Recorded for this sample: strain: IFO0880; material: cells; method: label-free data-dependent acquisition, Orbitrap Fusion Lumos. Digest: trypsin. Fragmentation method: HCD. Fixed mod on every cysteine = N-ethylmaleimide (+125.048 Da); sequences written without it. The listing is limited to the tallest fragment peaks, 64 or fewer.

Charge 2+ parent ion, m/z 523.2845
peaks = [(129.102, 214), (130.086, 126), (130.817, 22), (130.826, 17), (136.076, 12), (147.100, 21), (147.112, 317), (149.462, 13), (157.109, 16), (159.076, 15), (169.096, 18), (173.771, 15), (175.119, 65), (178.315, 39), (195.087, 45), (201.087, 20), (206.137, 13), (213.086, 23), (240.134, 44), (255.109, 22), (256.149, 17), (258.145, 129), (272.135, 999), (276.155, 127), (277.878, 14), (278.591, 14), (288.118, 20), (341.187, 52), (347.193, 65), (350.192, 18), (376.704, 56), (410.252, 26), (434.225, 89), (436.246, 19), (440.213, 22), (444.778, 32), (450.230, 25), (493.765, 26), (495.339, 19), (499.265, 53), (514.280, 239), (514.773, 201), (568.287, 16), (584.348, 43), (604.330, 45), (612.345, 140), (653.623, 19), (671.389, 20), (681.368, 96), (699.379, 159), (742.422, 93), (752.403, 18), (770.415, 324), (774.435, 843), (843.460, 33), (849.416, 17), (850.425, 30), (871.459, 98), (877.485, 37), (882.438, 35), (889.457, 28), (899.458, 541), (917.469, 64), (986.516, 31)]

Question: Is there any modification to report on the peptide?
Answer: Yes (deamidation on N2).

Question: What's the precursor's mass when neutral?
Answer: Computed: 1044.554 Da. Method: (m/z − 1.00728) × 2.

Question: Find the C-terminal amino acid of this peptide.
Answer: Residue: lysine (K).

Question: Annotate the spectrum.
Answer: {"147.112": "y1 +K", "276.155": "y2 +E", "347.193": "y3 +A", "434.225": "y4 +S", "604.330": "y6 +GL", "774.435": "y8 +GL", "889.457": "y9 +N[Deamidated]", "272.135": "b2 +RN[Deamidated]", "499.265": "b5 +GLG", "612.345": "b6 +L", "699.379": "b7 +S", "350.192": "b7²⁺", "770.415": "b8 +A", "899.458": "b9 +E", "450.230": "b9²⁺", "129.102": "y1-H2O", "130.086": "y1-NH3", "258.145": "y2-H2O", "871.459": "y9-H2O", "255.109": "b2-NH3", "681.368": "b7-H2O", "341.187": "b7-H2O²⁺", "752.403": "b8-H2O", "376.704": "b8-H2O²⁺", "882.438": "b9-NH3", "584.348": "a6", "742.422": "a8", "514.280": "parent-H2O²⁺", "514.773": "parent-NH3²⁺", "159.076": "internal-SA", "201.087": "internal-AE", "288.118": "internal-SAE"}

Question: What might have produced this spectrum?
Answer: {"RN[Deamidated]GLGLSAEK": 0.99}

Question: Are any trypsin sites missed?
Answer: 1 missed, following R1.